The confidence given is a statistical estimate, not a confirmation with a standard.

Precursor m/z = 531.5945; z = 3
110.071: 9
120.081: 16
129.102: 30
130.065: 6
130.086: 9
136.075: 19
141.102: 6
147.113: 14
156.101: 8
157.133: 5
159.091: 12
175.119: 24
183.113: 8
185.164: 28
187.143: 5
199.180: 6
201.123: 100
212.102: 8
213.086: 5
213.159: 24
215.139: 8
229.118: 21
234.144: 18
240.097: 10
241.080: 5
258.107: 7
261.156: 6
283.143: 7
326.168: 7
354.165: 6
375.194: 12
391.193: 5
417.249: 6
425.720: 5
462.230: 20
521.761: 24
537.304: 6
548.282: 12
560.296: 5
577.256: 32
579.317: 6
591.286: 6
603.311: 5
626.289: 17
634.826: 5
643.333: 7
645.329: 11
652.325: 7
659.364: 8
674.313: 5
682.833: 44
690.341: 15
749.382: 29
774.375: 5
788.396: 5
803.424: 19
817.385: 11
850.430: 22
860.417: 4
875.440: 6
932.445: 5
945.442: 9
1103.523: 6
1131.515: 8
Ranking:
  DILYRDPENGWSK, 99%
Molecular formula: C71H105N19O23 | Calculated monoisotopic mass: 1591.7631 Da | Precursor error: -0.9 ppm | Backbone bonds with an ion: 6 of 12 | From protein: Kelch-like protein 31 (Klhl31, Q8BWA5) | Protein's organism: Mus musculus
Labelled peaks:
110.071: 9 unassigned
120.081: 16 unassigned
129.102: 30 y1-H2O
130.065: 6 unassigned
130.086: 9 y1-NH3
136.075: 19 imm. Y
141.102: 6 unassigned
147.113: 14 y1
156.101: 8 unassigned
157.133: 5 unassigned
159.091: 12 imm. W
175.119: 24 unassigned
183.113: 8 unassigned
185.164: 28 unassigned
187.143: 5 unassigned
199.180: 6 unassigned
201.123: 100 a2
212.102: 8 unassigned
213.086: 5 unassigned
213.159: 24 unassigned
215.139: 8 unassigned
229.118: 21 b2
234.144: 18 y2
240.097: 10 unassigned
241.080: 5 unassigned
258.107: 7 unassigned
261.156: 6 unassigned
283.143: 7 unassigned
326.168: 7 unassigned
354.165: 6 unassigned
375.194: 12 unassigned
391.193: 5 unassigned
417.249: 6 unassigned
425.720: 5 unassigned
462.230: 20 unassigned
521.761: 24 unassigned
537.304: 6 unassigned
548.282: 12 internal LYRD
560.296: 5 unassigned
577.256: 32 unassigned
579.317: 6 unassigned
591.286: 6 y5
603.311: 5 unassigned
626.289: 17 y10(2+)
634.826: 5 unassigned
643.333: 7 unassigned
645.329: 11 unassigned
652.325: 7 unassigned
659.364: 8 unassigned
674.313: 5 y11-NH3(2+)
682.833: 44 y11(2+)
690.341: 15 unassigned
749.382: 29 unassigned
774.375: 5 unassigned
788.396: 5 unassigned
803.424: 19 unassigned
817.385: 11 y7
850.430: 22 unassigned
860.417: 4 unassigned
875.440: 6 unassigned
932.445: 5 unassigned
945.442: 9 unassigned
1103.523: 6 unassigned
1131.515: 8 unassigned

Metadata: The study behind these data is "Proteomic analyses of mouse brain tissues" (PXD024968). The material is from Mus musculus. Cleaved with trypsin. MS/MS on Q Exactive HF, fragmentation by HCD.